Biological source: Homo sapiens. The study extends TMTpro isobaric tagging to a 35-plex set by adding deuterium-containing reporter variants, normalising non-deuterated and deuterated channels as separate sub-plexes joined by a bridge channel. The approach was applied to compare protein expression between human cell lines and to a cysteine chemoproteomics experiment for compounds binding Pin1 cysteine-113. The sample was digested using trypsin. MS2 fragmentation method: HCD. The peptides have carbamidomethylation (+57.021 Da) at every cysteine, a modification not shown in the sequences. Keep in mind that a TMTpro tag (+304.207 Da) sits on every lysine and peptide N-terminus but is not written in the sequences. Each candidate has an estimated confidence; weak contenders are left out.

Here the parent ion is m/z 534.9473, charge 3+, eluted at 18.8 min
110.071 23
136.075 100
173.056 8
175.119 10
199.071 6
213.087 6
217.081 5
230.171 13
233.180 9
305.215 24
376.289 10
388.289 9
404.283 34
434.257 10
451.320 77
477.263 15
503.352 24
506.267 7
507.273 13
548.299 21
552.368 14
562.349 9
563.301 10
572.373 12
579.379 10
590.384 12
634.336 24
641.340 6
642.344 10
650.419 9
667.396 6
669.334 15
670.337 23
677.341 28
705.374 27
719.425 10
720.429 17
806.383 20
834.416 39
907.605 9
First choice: GDAEEM[+15.9949]AQK
Probability: 0.99
Could also be: n/a
Mods: oxidation on M6
Elemental formula: C54[13C]14H113N13[15N]4O24S
Calculated monoisotopic mass: 1601.8216 Da
Bond coverage: 7 of 8
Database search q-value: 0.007
Protein match: Band 4.1-like protein 2 (EPB41L2, O43491)
Protein's organism: Homo sapiens
Order not shown by the fragments: G1-D2
What each peak is: y_1 = 451.320, b_4 = 677.341, whole tag = 305.215, b_3 = 548.299, b_5 = 806.383, b_2 = 477.263, y_2 = 579.379, y_3 = 650.419, y_2-NH3 = 562.349